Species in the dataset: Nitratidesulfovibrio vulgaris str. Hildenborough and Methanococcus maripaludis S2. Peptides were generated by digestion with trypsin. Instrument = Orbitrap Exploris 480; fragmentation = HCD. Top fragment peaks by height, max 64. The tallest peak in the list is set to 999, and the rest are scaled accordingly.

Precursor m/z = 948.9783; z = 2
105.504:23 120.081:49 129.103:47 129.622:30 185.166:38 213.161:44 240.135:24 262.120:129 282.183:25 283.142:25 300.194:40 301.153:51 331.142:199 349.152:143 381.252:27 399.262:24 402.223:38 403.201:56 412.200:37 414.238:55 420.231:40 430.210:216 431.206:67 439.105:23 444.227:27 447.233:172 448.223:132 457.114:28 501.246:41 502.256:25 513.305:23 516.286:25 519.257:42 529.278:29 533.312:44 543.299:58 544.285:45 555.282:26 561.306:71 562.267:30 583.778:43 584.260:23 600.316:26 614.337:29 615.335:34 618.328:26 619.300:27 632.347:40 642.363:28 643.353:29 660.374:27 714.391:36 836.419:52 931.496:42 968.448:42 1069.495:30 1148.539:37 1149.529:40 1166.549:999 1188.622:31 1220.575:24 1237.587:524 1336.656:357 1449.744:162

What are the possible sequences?
FNSVIVAPTGSYVDTGNR
How sure: 0.99

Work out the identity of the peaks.
120.081 is Imm-F, 185.166 is VI-CO internal, 213.161 is VI internal, 262.120 is b(2), 282.183 is SVI-H2O internal, 283.142 is NSV-H2O internal, 300.194 is SVI internal, 301.153 is NSV internal, 331.142 is b(3)-H2O, 349.152 is b(3), 381.252 is IVAP internal, 399.262 is SVIV internal, 414.238 is NSVI internal, 430.210 is b(4)-H2O, 447.233 is y(4), 448.223 is b(4), 533.312 is a(5), 543.299 is b(5)-H2O, 544.285 is b(5)-NH3, 561.306 is b(5), 583.778 is y(11)^2, 619.300 is y(12)^2, 642.363 is b(6)-H2O, 643.353 is b(6)-NH3, 660.374 is b(6), 714.391 is b(7)-NH3, 968.448 is y(9), 1069.495 is y(10), 1148.539 is y(11)-H2O, 1149.529 is y(11)-NH3, 1166.549 is y(11), 1237.587 is y(12), 1336.656 is y(13), 1449.744 is y(14)

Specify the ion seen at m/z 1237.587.
The signal at m/z 1237.587 corresponds to y(12), namely the last 12 residues (APTGSYVDTGNR), charge 1+.